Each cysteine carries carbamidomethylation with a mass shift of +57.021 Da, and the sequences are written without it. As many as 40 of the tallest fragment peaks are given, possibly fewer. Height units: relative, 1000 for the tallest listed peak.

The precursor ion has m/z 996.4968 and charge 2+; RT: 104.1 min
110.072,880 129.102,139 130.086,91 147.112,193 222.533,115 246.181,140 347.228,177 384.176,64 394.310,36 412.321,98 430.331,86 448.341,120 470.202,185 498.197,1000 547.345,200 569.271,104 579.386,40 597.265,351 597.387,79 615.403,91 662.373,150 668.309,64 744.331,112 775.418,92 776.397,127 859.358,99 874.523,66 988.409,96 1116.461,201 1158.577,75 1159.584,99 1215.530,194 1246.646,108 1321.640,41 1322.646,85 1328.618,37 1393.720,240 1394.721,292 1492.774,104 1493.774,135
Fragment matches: immonium H 110.072, y1-18 129.102, y1-17 130.086, y1 147.112, y2 246.181, y3 347.228, y5 547.345, y6 662.373, y8 874.523, y11 1246.646, y12 1393.720, y12 isotope 1394.721, y13 1492.774, y13 isotope 1493.774
Putative peptide: FVDHVFDEQVIDSLTVK at M+1 [0.65]; else FVDHVFDEQ[+0.9840]VIDSLTVK [0.25]
Deamidation and a 13C precursor both add about 1 Da.
Source protein: Dolichyl-diphosphooligosaccharide--protein glycosyltransferase subunit 1 (RPN1, P04843)
Organism: Homo sapiens
Precursor neutral mass: 1990.979 Da (M+1 peak)

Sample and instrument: Material from Homo sapiens was analysed. Proteolysis was carried out with trypsin. Ions fragmented via HCD.